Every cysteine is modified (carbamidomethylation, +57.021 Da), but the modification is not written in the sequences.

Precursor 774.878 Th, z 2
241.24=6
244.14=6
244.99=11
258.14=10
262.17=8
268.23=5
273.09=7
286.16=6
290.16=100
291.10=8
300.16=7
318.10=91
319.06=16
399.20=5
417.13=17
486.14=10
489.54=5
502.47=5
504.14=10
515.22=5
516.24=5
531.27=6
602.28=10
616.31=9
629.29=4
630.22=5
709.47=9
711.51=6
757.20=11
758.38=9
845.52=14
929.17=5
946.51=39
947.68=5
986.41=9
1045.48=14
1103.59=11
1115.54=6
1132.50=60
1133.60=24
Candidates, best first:
* MWVSVTSRPNEDK, 0.99
PTMs: none | Chemical formula: C66H105N19O22S | Explained intensity: 76% | Protein's organism: Bacillus subtilis | Observed mass: 1547.741 Da
Matched peaks: 244.14 is y2-H2O, 262.17 is y2, 290.16 is a2, 300.16 is b2-H2O, 318.10 is b2, 399.20 is b3-H2O, 417.13 is b3, 486.14 is b4-H2O, 504.14 is b4, 602.28 is y5, 616.31 is y11 2+, 709.47 is y12 2+, 758.38 is y6, 845.52 is y7, 946.51 is y8, 947.68 is y8 isotope, 1045.48 is y9, 1115.54 is y10-NH3, 1132.50 is y10, 1133.60 is y10 isotope

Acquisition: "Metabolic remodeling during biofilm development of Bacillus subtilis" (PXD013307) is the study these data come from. Organism(s): Bacillus subtilis subsp. subtilis NCIB 3610 = ATCC 6051 = DSM 10. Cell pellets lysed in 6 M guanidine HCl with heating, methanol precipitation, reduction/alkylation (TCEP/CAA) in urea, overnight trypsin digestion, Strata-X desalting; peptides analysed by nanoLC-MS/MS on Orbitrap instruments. Recorded for this sample: strain: NCIB 3610; material: pellicle biofilm cells; time: 32 h. Peptides were produced with trypsin as the protease. How were the ions fragmented? By HCD. Low-resolution MS/MS; allow 0.5 m/z on fragment masses.